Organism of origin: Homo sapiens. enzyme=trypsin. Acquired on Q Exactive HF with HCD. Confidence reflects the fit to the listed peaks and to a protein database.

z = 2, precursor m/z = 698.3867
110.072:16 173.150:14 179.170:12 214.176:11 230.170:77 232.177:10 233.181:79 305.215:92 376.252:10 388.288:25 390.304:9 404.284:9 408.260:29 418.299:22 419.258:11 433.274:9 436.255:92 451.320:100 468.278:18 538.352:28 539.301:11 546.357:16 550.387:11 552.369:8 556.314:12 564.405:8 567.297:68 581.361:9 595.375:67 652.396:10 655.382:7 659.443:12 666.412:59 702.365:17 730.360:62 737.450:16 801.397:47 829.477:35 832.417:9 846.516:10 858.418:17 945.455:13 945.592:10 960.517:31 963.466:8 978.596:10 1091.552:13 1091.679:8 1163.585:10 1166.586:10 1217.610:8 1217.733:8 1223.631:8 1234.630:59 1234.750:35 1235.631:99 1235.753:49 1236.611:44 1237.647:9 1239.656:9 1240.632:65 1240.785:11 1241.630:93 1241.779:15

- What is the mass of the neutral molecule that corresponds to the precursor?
  1394.759 Da, from (m/z − 1.00728) × 2.

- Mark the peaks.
  y(1) 451.320; b(1) 436.255; whole tag 305.215; b(2) 567.297; y(3) 595.375; b(3) 730.360; y(4) 666.412; b(4) 801.397; y(5) 829.477; y(6) 960.517; a(1) 408.260; y(2) 538.352; b(5) 858.418; a(3) 702.365; b(6) 945.455; a(2) 539.301

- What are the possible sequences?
  #1 (tmtpro)-MMYAGSK(tmtpro) (prob. 0.99)

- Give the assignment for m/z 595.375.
  The ion observed at m/z 595.375 is y(3). It represents the last 3 residues (GSK), charge 1+.

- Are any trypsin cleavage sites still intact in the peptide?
  The peptide contains none.

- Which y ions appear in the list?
  y1, y2, y3, y4, y5 and y6.

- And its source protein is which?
  Glia maturation factor beta (GMFB, P60983), residues 102 to 108; it is shared, with other genes numbering 1.